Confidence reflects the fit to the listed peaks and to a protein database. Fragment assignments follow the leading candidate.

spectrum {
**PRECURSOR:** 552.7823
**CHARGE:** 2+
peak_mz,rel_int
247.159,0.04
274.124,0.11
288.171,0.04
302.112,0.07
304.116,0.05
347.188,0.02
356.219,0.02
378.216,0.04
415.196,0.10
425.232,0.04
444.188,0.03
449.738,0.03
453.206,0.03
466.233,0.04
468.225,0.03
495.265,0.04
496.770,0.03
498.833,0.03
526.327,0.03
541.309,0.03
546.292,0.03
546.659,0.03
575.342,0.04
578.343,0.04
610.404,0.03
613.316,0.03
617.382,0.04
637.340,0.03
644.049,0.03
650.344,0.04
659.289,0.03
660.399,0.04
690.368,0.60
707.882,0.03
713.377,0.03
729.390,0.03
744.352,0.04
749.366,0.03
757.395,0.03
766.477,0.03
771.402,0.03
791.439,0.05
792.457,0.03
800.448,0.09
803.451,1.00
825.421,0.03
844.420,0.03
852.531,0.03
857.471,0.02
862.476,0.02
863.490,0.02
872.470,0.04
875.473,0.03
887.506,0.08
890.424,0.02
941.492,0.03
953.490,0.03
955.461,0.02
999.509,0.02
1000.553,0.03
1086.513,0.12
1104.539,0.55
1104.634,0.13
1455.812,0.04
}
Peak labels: a2 = 274.124 | y4++ = 288.171 | b2 = 302.112 | b3 = 415.196 | y7++ = 495.265 | y4 = 575.342 | y5 = 690.368 | b5 = 744.352 | y6 = 803.451 | b6-H2O = 825.421
Putative peptide: DWLDK[hydroxyisobutyryl]VDK
ID confidence: probable, 85%
PTMs: hydroxyisobutyrylation on K5 | Mass error: +0.1 ppm | Intensity explained: 45% | Bond coverage: 5 of 7 | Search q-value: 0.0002 | Source protein: Spectrin beta chain (Sptbn2, Q68FG2) | Residues: 1331-1338 | Protein's organism: Mus musculus | Neutral mass: 1103.550 Da | Residues the ladder does not order: V6-K8

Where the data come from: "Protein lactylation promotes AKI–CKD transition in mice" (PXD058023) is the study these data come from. Sample organism: Mus musculus. The sample: material: kidney. Proteins were digested with trypsin. Instrument | timsTOF Pro. Charge deconvolution was applied to those fragments whose charge was readable.